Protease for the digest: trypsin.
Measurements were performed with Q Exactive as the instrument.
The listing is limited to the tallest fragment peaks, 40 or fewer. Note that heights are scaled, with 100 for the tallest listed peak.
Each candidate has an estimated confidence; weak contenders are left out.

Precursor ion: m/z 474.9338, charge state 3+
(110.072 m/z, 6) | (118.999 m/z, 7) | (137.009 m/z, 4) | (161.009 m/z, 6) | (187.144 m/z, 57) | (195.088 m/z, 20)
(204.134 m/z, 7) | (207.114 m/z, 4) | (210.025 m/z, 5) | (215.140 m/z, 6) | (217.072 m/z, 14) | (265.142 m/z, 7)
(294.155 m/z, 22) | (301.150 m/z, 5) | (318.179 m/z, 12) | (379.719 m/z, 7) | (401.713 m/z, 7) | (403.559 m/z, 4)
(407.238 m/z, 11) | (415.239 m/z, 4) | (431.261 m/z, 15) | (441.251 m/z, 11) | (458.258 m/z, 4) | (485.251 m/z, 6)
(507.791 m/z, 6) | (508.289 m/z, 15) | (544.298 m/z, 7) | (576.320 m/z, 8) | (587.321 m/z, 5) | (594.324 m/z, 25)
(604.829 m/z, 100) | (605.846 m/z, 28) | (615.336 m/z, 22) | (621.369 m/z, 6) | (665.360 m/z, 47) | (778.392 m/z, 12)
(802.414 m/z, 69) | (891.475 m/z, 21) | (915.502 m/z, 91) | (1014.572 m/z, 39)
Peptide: TLGHVLHAYINGK, near certain
PTMs: none
Mass error: +1.1 ppm
Bonds covered: 11 of 12
Assignments: 604.829 -> y11(2+) | 915.502 -> y8 | 802.414 -> y7 | 187.144 -> a2 | 665.360 -> y6 | 1014.572 -> y9 | 594.324 -> y5 | 294.155 -> internal-GHV | 195.088 -> internal-GH | 431.261 -> y4 | 508.289 -> b5 | 318.179 -> y3 | 407.238 -> internal-LGHV | 441.251 -> y12(3+) | 576.320 -> y10(2+) | 379.719 -> b7(2+) | 401.713 -> y7(2+) | 204.134 -> y2 | 544.298 -> b10-H2O(2+) | 215.140 -> b2 | 621.369 -> b6 | 485.251 -> internal-LHAY | 507.791 -> y9(2+) | 110.072 -> immonium H | 301.150 -> y3-NH3 | 458.258 -> y8(2+) | 415.239 -> b8(2+) | 403.559 -> y11(3+)